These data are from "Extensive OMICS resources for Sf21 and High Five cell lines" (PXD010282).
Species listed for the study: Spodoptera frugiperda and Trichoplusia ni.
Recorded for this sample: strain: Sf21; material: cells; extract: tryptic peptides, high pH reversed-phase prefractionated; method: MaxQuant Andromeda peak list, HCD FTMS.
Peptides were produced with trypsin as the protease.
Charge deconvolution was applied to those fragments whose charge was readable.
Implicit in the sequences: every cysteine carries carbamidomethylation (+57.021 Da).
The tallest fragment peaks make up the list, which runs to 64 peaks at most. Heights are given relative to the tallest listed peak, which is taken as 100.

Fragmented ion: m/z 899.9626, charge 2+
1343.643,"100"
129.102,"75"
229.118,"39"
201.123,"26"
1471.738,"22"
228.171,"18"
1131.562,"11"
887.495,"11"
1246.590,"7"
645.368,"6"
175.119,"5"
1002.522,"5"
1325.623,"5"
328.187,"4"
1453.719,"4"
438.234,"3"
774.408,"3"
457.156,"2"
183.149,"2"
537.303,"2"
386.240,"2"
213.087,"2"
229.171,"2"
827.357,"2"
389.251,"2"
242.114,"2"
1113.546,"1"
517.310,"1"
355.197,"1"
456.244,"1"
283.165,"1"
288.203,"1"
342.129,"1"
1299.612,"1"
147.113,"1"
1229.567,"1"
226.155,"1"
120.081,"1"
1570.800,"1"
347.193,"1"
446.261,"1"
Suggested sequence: DIVKPDEDLEQQTLR
Match confidence: secure, 99%
Also possible: -
Modifications: none | Theoretical neutral mass: 1797.9109 Da | Explained intensity: 74% | Cleavages seen: 13 of 14 | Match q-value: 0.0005 | Order not shown by the fragments: D1-I2
Matched peaks:
1343.643,"100" = y11+
129.102,"75" = ?
229.118,"39" = b2+
201.123,"26" = a2+
1471.738,"22" = y12+
228.171,"18" = internal VK
1131.562,"11" = y9+
887.495,"11" = y7+
1246.590,"7" = y10+
645.368,"6" = y5+
175.119,"5" = y1+
1002.522,"5" = y8+
1325.623,"5" = y11-H2O+
328.187,"4" = b3+
1453.719,"4" = y12-H2O+
438.234,"3" = ?
774.408,"3" = y6+
457.156,"2" = internal PDED
183.149,"2" = ?
537.303,"2" = ?
386.240,"2" = ?
213.087,"2" = internal PD
229.171,"2" = ?
827.357,"2" = ?
389.251,"2" = y3+
242.114,"2" = ?
1113.546,"1" = y9-H2O+
517.310,"1" = y4+
355.197,"1" = ?
456.244,"1" = ?
283.165,"1" = ?
288.203,"1" = y2+
342.129,"1" = internal PDE
1299.612,"1" = ?
147.113,"1" = ?
1229.567,"1" = y10-NH3+
226.155,"1" = internal KP
120.081,"1" = ?
1570.800,"1" = y13+
347.193,"1" = ?
446.261,"1" = ?